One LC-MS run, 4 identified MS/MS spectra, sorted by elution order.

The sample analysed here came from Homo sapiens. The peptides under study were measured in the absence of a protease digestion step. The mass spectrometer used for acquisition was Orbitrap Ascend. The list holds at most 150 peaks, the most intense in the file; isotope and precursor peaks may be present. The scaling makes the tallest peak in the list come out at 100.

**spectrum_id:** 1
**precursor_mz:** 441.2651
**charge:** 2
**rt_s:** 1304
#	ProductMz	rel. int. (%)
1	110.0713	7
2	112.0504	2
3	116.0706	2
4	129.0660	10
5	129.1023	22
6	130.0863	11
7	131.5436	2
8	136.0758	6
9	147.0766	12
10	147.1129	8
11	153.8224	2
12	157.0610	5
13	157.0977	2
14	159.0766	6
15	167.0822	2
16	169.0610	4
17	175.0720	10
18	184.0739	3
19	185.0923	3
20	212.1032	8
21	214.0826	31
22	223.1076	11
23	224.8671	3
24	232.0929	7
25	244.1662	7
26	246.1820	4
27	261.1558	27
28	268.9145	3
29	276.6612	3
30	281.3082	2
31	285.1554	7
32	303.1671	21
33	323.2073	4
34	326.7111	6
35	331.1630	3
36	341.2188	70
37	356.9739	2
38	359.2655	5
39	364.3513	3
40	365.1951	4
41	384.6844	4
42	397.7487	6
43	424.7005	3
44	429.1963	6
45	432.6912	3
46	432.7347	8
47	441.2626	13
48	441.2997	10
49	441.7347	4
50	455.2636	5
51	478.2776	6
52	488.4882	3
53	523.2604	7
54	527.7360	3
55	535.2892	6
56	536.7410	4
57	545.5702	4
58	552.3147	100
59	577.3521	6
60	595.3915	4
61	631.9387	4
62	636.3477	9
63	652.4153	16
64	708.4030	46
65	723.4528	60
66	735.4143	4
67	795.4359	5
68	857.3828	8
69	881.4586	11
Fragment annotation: 110.07 = imm(H) | 129.10 = y1-H2O | 130.09 = y1-NH3 | 147.11 = y1 | 159.08 = b2 | 212.10 = b3-H2O | 246.18 = y2 | 326.71 = y6++ | 359.27 = y3 | 365.20 = internal AGHV | 397.75 = y8++ | 441.26 = prec++ | 523.26 = b6 | 595.39 = y5 | 636.35 = b7 | 652.42 = y6 | 723.45 = y7 | 735.41 = b8
Potential peptides:
1) SAAGHVLVK, confident
Probable second peptide in the scan: SSGVPNPPK, charge 2, m/z 441.74; its peaks: 175.07 = b2 | 232.09 = b3 | 244.17 = y2 | 331.16 = b4 | 341.22 = y3 | 455.26 = y4 | 552.31 = y5 | 708.40 = y7 | 795.44 = y8

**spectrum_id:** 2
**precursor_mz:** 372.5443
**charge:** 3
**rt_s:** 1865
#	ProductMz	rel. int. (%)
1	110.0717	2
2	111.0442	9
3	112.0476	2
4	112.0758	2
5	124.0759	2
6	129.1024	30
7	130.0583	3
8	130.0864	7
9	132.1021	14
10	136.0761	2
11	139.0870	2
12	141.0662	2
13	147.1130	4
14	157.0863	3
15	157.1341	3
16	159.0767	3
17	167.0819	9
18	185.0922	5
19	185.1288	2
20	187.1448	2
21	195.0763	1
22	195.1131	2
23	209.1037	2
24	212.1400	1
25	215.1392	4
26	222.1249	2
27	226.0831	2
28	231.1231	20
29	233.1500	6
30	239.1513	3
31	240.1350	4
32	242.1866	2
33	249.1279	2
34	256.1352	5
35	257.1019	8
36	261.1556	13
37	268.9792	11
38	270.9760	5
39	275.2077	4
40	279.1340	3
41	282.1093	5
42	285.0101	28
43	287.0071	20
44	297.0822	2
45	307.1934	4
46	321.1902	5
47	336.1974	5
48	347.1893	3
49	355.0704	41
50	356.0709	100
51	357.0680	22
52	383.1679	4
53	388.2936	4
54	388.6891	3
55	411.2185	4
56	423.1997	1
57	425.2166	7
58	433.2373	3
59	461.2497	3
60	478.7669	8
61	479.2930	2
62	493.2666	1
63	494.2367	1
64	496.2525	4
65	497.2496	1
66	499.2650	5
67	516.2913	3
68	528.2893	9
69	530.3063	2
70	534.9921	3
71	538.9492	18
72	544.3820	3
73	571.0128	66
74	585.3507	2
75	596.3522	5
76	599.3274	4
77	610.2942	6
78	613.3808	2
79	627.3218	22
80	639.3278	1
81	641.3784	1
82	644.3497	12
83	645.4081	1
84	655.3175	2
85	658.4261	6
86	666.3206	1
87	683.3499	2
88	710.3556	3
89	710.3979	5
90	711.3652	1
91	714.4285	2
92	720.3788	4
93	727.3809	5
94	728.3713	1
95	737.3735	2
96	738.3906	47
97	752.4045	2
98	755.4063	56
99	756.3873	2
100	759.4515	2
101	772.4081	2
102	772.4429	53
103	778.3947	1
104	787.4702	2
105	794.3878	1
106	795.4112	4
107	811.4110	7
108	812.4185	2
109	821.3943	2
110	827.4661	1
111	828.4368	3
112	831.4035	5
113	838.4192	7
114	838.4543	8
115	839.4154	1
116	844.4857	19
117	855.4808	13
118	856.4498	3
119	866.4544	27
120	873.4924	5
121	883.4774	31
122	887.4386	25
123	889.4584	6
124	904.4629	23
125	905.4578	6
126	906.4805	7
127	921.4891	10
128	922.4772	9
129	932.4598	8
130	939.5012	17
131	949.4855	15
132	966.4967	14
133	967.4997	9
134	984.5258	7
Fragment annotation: 132.10 = y1 | 215.14 = y2-H2O | 233.15 = y2 | 239.15 = b2-H2O | 240.14 = b2-NH3 | 256.14 = b4-NH3++ | 321.19 = b5++ | 433.24 = b7-H2O++ | 499.27 = internal DRLN | 528.29 = b4 | 613.38 = a5 | 641.38 = b5 | 738.39 = b6-NH3 | 855.48 = a7 | 866.45 = b7-NH3 | 883.48 = b7 | 984.53 = b8
Potential peptides:
1) KQDRLNQTL, confident

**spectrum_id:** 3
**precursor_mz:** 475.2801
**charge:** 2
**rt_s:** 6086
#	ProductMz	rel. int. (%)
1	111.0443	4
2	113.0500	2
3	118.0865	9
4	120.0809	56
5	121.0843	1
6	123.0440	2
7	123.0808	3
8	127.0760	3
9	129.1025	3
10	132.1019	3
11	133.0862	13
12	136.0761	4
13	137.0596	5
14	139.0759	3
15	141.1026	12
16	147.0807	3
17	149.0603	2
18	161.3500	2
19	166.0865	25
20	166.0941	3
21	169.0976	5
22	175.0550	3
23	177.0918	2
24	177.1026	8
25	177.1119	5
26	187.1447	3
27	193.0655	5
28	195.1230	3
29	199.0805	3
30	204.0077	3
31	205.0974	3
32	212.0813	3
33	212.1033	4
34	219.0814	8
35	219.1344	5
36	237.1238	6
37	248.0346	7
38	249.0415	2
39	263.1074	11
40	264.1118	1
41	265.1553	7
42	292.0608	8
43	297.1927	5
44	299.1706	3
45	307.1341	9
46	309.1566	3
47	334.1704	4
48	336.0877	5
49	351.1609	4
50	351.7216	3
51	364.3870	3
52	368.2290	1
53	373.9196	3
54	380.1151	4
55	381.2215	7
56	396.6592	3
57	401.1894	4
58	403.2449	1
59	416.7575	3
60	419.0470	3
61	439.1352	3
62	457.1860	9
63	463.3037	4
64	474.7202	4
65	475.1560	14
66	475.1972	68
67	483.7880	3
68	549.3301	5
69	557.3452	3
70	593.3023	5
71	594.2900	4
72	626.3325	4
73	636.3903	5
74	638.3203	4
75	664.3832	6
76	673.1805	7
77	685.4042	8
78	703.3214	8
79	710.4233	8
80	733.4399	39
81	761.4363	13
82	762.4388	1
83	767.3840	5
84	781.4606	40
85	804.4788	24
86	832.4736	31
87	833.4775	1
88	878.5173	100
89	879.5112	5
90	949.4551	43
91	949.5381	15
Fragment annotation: 118.09 = y1 | 120.08 = imm(F) | 121.08 = imm(F) M+1 | 141.10 = a2 | 169.10 = b2 | 265.16 = y2 | 297.19 = internal PAK | 368.23 = b4 | 463.30 = b5-H2O | 557.35 = internal PAKLF | 685.40 = b7 | 710.42 = y6 | 781.46 = y7 | 804.48 = a8 | 832.47 = b8 | 833.48 = b8 M+1 | 878.52 = y8
Potential peptides:
1) APAKLFGFV, confident

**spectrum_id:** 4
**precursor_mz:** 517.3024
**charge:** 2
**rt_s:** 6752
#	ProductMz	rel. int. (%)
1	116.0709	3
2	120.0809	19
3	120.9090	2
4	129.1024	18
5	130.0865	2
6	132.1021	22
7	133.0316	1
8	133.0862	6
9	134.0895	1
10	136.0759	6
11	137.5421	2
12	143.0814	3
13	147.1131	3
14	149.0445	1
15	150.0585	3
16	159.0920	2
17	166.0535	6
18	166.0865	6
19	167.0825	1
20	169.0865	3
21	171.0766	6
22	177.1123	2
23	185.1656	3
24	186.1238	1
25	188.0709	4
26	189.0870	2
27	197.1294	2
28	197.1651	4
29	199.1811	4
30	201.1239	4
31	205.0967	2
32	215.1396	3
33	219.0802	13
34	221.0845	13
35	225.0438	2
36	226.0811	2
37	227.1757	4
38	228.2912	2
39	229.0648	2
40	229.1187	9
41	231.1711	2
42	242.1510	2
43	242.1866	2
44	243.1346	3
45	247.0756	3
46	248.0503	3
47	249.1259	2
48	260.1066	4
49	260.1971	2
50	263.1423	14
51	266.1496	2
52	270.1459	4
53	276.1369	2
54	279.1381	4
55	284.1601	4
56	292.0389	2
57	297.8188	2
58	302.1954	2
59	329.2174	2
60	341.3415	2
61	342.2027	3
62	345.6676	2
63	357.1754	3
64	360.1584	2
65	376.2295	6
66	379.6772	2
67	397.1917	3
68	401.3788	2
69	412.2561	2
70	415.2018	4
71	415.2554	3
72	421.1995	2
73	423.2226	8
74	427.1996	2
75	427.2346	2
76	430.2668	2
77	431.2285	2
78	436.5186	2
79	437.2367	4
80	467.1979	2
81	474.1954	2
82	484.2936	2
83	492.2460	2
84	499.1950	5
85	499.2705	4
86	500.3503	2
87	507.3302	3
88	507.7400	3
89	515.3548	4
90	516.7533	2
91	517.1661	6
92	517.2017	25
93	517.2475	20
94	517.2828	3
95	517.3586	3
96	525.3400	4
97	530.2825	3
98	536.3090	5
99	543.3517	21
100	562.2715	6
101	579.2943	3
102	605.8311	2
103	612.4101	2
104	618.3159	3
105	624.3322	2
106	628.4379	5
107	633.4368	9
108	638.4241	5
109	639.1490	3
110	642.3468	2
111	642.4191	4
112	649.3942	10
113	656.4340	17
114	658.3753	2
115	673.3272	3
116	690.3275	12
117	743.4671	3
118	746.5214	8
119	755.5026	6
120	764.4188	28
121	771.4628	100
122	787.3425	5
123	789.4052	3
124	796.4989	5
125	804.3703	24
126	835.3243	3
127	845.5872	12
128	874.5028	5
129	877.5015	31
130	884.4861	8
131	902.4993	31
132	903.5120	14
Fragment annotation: 132.10 = y1 | 242.19 = b2 | 263.14 = y2 | 329.22 = b3 | 342.20 = internal IID | 360.16 = y3-H2O | 412.26 = b4-H2O | 415.26 = internal LSTI | 430.27 = b4 | 515.35 = a5 | 525.34 = b5-H2O | 543.35 = b5 | 628.44 = a6 | 638.42 = b6-H2O | 656.43 = b6 | 743.47 = a7 | 771.46 = b7 | 874.50 = a8 | 884.49 = b8-H2O | 902.50 = b8
Potential peptides:
1) KLSTIIDML, confident